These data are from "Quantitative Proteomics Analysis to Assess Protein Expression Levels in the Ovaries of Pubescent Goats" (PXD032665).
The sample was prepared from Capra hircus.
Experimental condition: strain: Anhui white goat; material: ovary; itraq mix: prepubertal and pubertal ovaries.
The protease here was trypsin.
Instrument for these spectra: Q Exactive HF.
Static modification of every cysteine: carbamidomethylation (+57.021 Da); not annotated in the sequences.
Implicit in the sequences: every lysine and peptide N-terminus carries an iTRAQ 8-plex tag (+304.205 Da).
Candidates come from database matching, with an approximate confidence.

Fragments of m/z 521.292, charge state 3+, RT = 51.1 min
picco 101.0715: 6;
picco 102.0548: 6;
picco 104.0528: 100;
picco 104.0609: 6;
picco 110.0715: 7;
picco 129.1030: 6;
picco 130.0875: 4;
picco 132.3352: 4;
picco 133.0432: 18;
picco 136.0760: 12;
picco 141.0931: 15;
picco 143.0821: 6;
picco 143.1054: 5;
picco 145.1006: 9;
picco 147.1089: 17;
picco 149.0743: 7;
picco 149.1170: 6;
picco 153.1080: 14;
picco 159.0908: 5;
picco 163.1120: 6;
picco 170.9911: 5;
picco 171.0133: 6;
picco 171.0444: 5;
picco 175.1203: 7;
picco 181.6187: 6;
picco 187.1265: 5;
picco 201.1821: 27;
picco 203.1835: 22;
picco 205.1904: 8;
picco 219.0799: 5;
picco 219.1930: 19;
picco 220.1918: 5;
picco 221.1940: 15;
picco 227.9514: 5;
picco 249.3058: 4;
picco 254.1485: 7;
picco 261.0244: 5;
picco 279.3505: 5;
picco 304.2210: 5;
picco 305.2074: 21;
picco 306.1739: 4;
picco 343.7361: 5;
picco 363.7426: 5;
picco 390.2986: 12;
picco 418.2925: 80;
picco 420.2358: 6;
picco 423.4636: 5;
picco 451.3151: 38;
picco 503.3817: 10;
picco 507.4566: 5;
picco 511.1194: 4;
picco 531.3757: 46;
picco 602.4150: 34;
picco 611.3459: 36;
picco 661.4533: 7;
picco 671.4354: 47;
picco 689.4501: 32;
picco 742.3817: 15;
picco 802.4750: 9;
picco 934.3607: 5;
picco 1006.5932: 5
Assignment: LLASMMCK
Est. probability: 0.99
Other candidates: none close
Calculated mass: 1560.8651 Da | Bonds covered: 7 of 7 | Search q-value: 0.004 | Observed mass: 1560.854 Da | Order not fixed by the main ion series: none
Annotation:
451.3151  y1
611.3459  y2
306.1739  y2^2+
742.3817  y3
418.2925  b1
531.3757  b2
602.4150  b3
689.4501  b4
671.4354  b4-H2O
802.4750  b5-H2O
390.2986  a1
503.3817  a2
661.4533  a4
219.0799  SM internal
104.0528  imm. M
133.0432  imm. C(cam)
305.2074  whole tag